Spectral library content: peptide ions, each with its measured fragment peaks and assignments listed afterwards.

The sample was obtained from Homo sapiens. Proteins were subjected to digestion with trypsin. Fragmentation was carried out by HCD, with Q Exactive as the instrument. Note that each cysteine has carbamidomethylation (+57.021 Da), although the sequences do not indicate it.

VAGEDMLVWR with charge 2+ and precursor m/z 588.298
84.0448 [18%] Imm-E-H2O
84.0814 [25%]
86.0969 [100%] Imm-L/I
89.0602 [8%]
101.0713 [15%]
102.0553 [20%] Imm-E
104.0531 [13%] Imm-M
110.0714 [26%]
120.0808 [42%]
129.1023 [29%]
136.0755 [21%]
143.1176 [43%] a2
147.1127 [14%]
169.1325 [9%]
171.1125 [27%] b2
175.1187 [54%] y1
183.0761 [30%]
183.1123 [11%]
185.1643 [9%]
187.0708 [9%] int(GE)
187.1436 [44%]
200.1391 [22%] a3
201.0867 [39%]
201.1231 [10%]
215.1384 [12%]
228.1336 [14%] b3
330.1288 [31%]
339.1657 [10%] b4-H2O
361.1963 [10%] y2
460.2667 [11%] y3
565.3175 [18%]
573.3508 [12%] y4
576.2888 [25%]
675.3651 [11%]
704.3926 [20%] y5
732.3810 [42%]
819.4153 [13%] y6
845.4653 [12%]
1005.4794 [20%] y8
1076.5063 [10%] y9
ID confidence: confident

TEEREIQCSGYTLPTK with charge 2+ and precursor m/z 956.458
136.0755 [14%] Imm-Y
138.0547 [24%]
147.1126 [18%] y1
155.0813 [7%]
168.0652 [7%]
171.0765 [9%]
171.1124 [12%] int(PT-CO)
175.1188 [7%]
199.1073 [14%] int(PT)
204.0861 [14%]
230.1495 [7%] y2-H2O
240.0971 [8%]
248.1598 [24%] y2
327.2008 [12%] y3-H2O
345.2126 [100%] y3
458.2959 [13%] y4
499.2621 [74%]
645.2842 [7%] b5
727.8284 [10%]
758.3634 [10%] b6
886.4249 [26%] b7
934.4315 [7%]
1046.4525 [8%] b8
1117.5286 [14%]
1118.0148 [9%]
1133.4996 [8%]
1189.2279 [7%]
1189.5602 [7%]
1190.5077 [24%] b10
1325.5717 [11%]
1410.6101 [14%]
1411.5959 [10%]
1426.6283 [13%] a12
1436.6176 [13%] b12-H2O
1454.6230 [23%] b12
1495.6829 [12%]
1523.6779 [11%]
1539.7061 [59%] a13
1567.7014 [26%] b13
1569.6923 [9%]
ID confidence: confident